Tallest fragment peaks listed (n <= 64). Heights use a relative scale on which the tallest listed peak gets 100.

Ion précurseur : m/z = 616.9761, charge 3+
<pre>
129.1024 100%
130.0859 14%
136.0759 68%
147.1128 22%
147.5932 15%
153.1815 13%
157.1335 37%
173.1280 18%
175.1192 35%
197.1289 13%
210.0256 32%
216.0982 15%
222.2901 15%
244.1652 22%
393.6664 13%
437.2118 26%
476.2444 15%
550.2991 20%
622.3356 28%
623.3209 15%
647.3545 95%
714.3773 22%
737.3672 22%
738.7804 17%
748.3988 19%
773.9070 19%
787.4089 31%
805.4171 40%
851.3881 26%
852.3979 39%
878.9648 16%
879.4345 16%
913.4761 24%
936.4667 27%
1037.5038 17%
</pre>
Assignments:
mz,ion
157.1335,a2
175.1192,y1
437.2118,y3
550.2991,y4
647.3545,y5
748.3988,y6
787.4089,y7-H2O
805.4171,y7
913.4761,b8
936.4667,y8
Best match: AIKDIENEMGTPLFDR, 0.90
Modified residues: none
Elemental formula: C80H129N21O27S
Calculated mass: 1847.9087 Da
Explained intensity: 37%
Backbone bonds with an ion: 7 of 15
Residues the ladder does not order: A1-E8, F14-D15

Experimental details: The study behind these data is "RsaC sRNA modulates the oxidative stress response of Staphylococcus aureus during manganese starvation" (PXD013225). organism=Staphylococcus aureus. Recorded for this sample: material: cytoplasmic proteins; method: label-free nanoLC-MS/MS. The sample was digested using trypsin.